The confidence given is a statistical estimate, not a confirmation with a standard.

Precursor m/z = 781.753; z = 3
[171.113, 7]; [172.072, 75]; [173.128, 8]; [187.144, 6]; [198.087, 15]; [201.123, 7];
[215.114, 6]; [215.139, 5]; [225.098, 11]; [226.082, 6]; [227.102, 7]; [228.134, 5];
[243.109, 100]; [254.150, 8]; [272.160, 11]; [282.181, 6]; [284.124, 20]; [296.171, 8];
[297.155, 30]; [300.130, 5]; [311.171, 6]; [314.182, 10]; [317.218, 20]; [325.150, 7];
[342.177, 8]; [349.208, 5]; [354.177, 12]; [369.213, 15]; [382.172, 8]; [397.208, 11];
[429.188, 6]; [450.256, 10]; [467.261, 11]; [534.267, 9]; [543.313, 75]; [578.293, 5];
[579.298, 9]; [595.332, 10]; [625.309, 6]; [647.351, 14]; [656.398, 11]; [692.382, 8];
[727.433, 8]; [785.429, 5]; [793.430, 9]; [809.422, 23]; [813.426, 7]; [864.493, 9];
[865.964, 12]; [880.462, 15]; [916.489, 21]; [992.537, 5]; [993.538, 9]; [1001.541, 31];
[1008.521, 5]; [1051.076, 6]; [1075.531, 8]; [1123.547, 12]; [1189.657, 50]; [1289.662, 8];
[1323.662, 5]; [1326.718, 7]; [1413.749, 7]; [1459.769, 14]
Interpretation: GNAVGLTLGFSHPVEHALPEGIK [confident, 99%]
Mods: none
Theoretical neutral mass: 2342.2383 Da
Matched intensity: 71%
Cleavages seen: 15 of 22
Marked peaks: 171.113: internal-AV, 172.072: b2, 187.144: internal-LT-CO, 215.114: a3, 215.139: internal-LT, 225.098: b3-H2O, 226.082: b3-NH3, 227.102: internal-PE, 228.134: internal-AVG, 243.109: b3, 272.160: y5^2+, 282.181: internal-ALP, 284.124: internal-PEG, 314.182: a4, 317.218: y3, 325.150: b4-NH3, 342.177: b4, 382.172: b5-NH3, 397.208: internal-LPEG, 429.188: internal-GFSH, 534.267: internal-PVEHA, 543.313: y5, 595.332: y11^2+, 647.351: internal-PVEHAL, 656.398: y6, 727.433: y7, 809.422: y15^2+, 864.493: y8, 865.964: y16^2+, 916.489: y17^2+, 992.537: y19-H2O^2+, 993.538: y9, 1001.541: y19^2+, 1051.076: y20^2+, 1189.657: y11, 1326.718: y12, 1413.749: y13

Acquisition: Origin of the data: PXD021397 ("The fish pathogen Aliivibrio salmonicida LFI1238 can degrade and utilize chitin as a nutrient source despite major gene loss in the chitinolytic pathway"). This one is from Aliivibrio salmonicida LFI1238. Recorded for this sample: strain: LFI1238; medium: minimal medium with 1% beta-chitin as sole carbon source; time: mid-exponential phase. enzyme=trypsin. Which instrument and fragmentation? Q Exactive and HCD.